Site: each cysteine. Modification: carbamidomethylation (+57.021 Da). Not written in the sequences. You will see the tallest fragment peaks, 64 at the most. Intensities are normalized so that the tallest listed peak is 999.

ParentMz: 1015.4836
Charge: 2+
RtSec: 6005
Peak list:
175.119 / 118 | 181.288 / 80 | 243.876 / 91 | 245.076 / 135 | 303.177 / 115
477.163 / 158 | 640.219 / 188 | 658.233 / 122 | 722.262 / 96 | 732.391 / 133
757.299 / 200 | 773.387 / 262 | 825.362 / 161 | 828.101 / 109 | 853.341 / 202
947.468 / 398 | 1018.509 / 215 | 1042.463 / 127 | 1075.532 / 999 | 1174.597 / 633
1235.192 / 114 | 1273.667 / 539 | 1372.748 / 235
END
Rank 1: DEYSYVVVGAGSAGCVLAGR
Probability: 99%
Competing matches: none
Molecular formula: C87H136N24O30S
Monoisotopic mass: 2028.9575 Da
Precursor error: -2.4 ppm
Backbone bonds with an ion: 10 of 19
Protein: Choline dehydrogenase, mitochondrial (CHDH, Q8NE62)
Taxon: Homo sapiens
Neutral mass: 2028.953 Da
Assigned peaks:
* 175.119 = y1
* 245.076 = b2
* 303.177 = y3
* 477.163 = b4-H2O
* 640.219 = b5-H2O
* 658.233 = b5
* 732.391 = y7
* 757.299 = b6
* 947.468 = y10
* 1018.509 = y11
* 1075.532 = y12
* 1174.597 = y13
* 1273.667 = y14
* 1372.748 = y15

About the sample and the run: The sample is from Homo sapiens. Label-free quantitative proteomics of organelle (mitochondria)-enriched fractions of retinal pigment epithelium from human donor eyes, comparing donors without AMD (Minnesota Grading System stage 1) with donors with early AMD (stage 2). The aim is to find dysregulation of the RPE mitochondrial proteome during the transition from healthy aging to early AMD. Experimental condition: material: retinal pigment epithelium, organelle-enriched fraction; clinical group: no AMD (Minnesota Grading System stage 1). The digest was prepared with trypsin. Measured on Orbitrap Fusion Lumos.